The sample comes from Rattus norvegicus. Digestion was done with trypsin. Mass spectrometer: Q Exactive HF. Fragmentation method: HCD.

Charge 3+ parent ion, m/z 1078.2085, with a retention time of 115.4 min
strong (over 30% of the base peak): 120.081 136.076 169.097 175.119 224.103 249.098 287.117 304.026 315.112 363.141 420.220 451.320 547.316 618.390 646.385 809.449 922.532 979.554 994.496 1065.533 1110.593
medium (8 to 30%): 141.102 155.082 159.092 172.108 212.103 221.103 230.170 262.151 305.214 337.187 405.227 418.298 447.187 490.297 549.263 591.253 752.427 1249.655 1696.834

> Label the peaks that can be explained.
y1 +R 175.119, y2 +S 262.151, y4 +AS 420.220, y5 +E 549.263, y9 994.496, y10 +A 1065.533, y12 +AL 1249.655, b2 +[TMTpro]-GQ 490.297, b3 +G 547.316, b4 +V 646.385, b5 +Y 809.449, b6 +L 922.532, b7 +G 979.554, b8 +M 1110.593, a4 618.390, internal PA-28 141.102, internal PG 155.082, internal PA 169.097, internal PGC[Carbamidomethyl] 315.112, internal PAYD 447.187, imm. F 120.081, imm. Y 136.076, cleaved tag 305.214

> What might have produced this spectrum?
- [TMTpro]-GQGVYLGMPGC[Carbamidomethyl]LPAYDALAGQFIEASSR (0.99)